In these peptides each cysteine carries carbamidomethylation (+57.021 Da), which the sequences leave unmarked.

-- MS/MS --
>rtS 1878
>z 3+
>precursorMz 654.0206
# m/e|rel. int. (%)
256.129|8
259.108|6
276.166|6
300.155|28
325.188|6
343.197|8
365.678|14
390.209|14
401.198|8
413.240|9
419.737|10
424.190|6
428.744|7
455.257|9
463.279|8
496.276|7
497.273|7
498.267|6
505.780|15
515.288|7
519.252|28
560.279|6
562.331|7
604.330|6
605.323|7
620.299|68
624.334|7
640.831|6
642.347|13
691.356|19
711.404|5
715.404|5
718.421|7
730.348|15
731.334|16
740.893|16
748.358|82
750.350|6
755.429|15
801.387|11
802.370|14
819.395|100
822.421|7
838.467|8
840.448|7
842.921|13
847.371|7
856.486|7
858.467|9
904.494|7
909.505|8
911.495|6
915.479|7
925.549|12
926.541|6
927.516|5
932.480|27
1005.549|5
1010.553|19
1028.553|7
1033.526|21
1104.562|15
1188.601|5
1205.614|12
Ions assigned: 276.166 (y(2)); 300.155 (b(3)); 325.188 (internal LTQ-H2O); 343.197 (internal LTQ); 365.678 (y(6)-H2O^2+); 390.209 (y(3)); 401.198 (y(7)-H2O^2+); 413.240 (b(4)); 496.276 (b(5)-H2O); 519.252 (y(4)); 620.299 (y(5)); 624.334 (b(6)-H2O); 642.347 (b(6)); 730.348 (y(6)-H2O); 731.334 (y(6)-NH3); 748.358 (y(6)); 755.429 (b(7)); 801.387 (y(7)-H2O); 802.370 (y(7)-NH3); 819.395 (y(7)); 838.467 (b(8)-H2O); 909.505 (b(9)-H2O); 927.516 (b(9)); 932.480 (y(8)); 1010.553 (b(10)-H2O); 1028.553 (b(10)); 1033.526 (y(9)); 1104.562 (y(10)); 1205.614 (y(11))
ID: VAELTQLTATLAQTENTR, 0.90
Elemental formula: C82H142N24O31; Monoisotopic mass: 1959.0273 Da; Precursor error: +6.5 ppm; Intensity explained: 68%; Bond coverage: 13 of 17; From protein: Adventurous-gliding motility protein Z (aglZ, Q1D823); Residues: 966-983; Observed mass: 1959.040 Da

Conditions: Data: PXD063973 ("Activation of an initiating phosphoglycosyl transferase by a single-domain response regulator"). Species of origin: Myxococcus xanthus DK 1622. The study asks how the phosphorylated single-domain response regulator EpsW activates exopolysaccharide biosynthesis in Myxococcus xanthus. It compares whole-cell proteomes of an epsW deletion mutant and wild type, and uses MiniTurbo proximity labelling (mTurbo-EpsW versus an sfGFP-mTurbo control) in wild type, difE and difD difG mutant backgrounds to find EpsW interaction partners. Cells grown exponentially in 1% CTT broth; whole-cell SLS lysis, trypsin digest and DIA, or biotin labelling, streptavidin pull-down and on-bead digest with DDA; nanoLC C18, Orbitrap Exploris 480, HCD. Conditions of this sample: strain: DK1622 background; material: cells. Proteolysis: trypsin. Precursors were fragmented using HCD; instrument: Orbitrap Exploris 480.